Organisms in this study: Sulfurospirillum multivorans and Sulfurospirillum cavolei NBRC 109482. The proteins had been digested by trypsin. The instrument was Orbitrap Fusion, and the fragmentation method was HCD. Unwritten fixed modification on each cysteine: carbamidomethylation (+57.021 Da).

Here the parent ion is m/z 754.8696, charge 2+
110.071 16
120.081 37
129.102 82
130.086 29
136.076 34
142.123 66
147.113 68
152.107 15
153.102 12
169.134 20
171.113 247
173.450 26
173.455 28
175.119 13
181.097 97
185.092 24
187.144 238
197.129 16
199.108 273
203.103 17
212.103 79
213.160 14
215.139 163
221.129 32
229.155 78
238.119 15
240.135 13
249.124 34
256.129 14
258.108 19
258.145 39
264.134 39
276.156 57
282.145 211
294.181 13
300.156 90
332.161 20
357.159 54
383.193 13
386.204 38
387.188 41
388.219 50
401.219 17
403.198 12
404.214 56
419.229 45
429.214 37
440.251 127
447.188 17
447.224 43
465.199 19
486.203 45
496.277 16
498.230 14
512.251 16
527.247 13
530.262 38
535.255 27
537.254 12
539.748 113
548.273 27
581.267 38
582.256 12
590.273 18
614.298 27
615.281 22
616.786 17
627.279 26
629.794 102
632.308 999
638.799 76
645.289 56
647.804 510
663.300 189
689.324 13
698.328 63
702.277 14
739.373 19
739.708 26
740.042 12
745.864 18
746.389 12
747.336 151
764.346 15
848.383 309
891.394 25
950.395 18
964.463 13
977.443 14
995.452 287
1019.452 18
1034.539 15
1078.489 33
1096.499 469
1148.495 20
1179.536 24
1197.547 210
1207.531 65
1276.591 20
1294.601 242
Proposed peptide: ITPTTFTDPMQEK (confidence 0.99)
Mass error: +1.2 ppm
Bond coverage: 12 of 12
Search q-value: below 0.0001
Protein match: Membrane protein insertase YidC (yidC, A0AA86AM83)
Measured neutral mass: 1507.725 Da
Residues the ladder does not order: none
Fragment annotation:
120.08,immonium F
129.10,y1-H2O
130.09,y1-NH3
147.11,y1
171.11,int TP-CO
181.10,int TP-H2O
185.09,int TT-H2O
187.14,a2
197.13,b2-H2O
199.11,int TP
203.10,int TT
215.14,b2
221.13,int TF-CO
249.12,int TF
258.11,int QE
258.15,y2-H2O
276.16,y2
282.15,int TPT-H2O
294.18,b3-H2O
300.16,int TPT
357.16,int PMQ
386.20,y3-H2O
387.19,y3-NH3
404.21,y3
447.22,int PTTF
465.20,int TFTD
486.20,int PMQE
496.28,b5-H2O
498.23,y8++
535.26,y4
539.75,y9-H2O++
548.27,int PTTFT
590.27,y10-H2O++
614.30,y5-H2O
615.28,y5-NH3
632.31,y5
638.80,y11-H2O++
647.80,y11++
663.30,int PTTFTD
689.32,y12-H2O++
698.33,y12++
745.86,p-H2O++
747.34,y6
848.38,y7
977.44,y8-H2O
995.45,y8
1078.49,y9-H2O
1096.50,y9
1179.54,y10-H2O
1197.55,y10
1276.59,y11-H2O
1294.60,y11